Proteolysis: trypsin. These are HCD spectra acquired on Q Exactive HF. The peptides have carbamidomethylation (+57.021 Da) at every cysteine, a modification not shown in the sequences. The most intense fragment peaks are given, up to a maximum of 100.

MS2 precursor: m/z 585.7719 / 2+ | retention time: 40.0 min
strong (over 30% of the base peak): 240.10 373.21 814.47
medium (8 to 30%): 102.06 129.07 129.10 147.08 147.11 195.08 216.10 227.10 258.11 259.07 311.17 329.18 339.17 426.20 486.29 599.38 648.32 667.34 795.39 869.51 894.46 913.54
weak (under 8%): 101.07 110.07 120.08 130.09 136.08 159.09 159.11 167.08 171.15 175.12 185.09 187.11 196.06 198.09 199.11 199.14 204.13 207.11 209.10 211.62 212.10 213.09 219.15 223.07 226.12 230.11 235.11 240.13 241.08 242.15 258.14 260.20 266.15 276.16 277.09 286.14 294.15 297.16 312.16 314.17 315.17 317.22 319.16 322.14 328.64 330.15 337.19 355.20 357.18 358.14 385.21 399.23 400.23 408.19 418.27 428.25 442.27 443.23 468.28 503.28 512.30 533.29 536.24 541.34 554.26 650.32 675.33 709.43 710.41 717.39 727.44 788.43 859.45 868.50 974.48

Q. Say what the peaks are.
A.
147.11 → y1
260.20 → y2
317.22 → y3
418.27 → y4
533.29 → y5
648.32 → y6
795.39 → y7
894.46 → y8
277.09 → b2
129.10 → y1-H2O
130.09 → y1-NH3
258.14 → y5-H2O^2
213.09 → b2-CH4SO
259.07 → b2-H2O
312.16 → b3-CH4SO
358.14 → b3-H2O
102.06 → a1
120.08 → imm. F

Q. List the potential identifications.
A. EM[Oxidation]VFDDTGLK (prob. 99%)
Probable second peptide in the scan: EQVSQLLPEK [z=2] - b2 258.11, y2 276.16, b3 357.18, y3 373.21, y4 486.29, y5 599.38, y6 727.44, y7 814.47, y8 913.54